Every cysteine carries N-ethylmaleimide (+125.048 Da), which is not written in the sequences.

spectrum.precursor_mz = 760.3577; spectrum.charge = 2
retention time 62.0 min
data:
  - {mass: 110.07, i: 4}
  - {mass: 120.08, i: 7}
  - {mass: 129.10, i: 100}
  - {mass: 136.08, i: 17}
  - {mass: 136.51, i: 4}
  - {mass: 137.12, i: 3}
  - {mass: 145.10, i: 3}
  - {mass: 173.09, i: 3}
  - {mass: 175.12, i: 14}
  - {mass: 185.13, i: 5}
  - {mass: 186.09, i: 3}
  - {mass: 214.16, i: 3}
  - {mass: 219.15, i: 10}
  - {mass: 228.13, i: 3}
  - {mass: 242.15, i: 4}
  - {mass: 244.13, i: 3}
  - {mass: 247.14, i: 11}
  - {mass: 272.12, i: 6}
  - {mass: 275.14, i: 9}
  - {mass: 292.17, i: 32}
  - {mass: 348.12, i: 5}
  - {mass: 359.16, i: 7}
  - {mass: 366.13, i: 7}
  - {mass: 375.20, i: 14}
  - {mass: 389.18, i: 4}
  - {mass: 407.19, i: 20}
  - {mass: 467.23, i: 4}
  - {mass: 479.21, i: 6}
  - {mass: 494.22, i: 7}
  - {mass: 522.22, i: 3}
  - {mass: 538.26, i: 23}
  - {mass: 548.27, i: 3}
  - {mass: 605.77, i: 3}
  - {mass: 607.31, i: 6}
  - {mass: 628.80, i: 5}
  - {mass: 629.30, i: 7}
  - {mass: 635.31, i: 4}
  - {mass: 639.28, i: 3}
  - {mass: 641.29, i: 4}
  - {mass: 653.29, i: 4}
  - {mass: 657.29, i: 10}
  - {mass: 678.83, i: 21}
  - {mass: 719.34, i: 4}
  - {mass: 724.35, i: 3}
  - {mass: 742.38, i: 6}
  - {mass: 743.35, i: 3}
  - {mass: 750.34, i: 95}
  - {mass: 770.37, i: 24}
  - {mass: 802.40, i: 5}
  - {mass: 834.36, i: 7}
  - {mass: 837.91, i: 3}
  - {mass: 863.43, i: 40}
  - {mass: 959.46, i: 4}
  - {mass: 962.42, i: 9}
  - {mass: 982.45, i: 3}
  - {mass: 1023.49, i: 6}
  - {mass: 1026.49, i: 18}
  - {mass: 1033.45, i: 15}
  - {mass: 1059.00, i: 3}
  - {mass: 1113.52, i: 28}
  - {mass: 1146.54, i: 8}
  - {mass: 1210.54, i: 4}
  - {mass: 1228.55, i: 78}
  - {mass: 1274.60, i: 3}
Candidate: YKDSYLPDAYER
Match confidence: near certain
Formula: C69H98N16O23
Monoisotopic mass: 1518.6991 Da
From protein: Glucose-6-phosphate 1-dehydrogenase (G6pd, P12646)
Protein positions: 433-444
Fragment ions: 136.08 (imm. Y), 175.12 (y1), 244.13 (KD internal), 275.14 (b2-NH3), 292.17 (b2), 348.12 (DSY-H2O internal), 366.13 (DSY internal), 389.18 (b3-H2O), 407.19 (b3), 467.23 (y3), 479.21 (DSYL internal), 494.22 (b4), 538.26 (y4), 605.77 (y10-H2O²⁺), 629.30 (a5), 639.28 (b5-H2O), 653.29 (y5), 657.29 (b5), 678.83 (y11²⁺), 742.38 (a6), 750.34 (y6), 770.37 (b6), 863.43 (y7), 982.45 (b8), 1026.49 (y8), 1113.52 (y9), 1210.54 (y10-H2O), 1228.55 (y10)

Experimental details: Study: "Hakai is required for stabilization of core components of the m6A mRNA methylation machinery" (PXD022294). The origin of the sample is Drosophila melanogaster. Sample details: strain: S2R+; material: cells; silac mix: Hakai knockdown (heavy) vs lacZ control knockdown (light), forward. Proteins were proteolysed with trypsin. Fragmentation by HCD; spectra measured on Q Exactive Plus.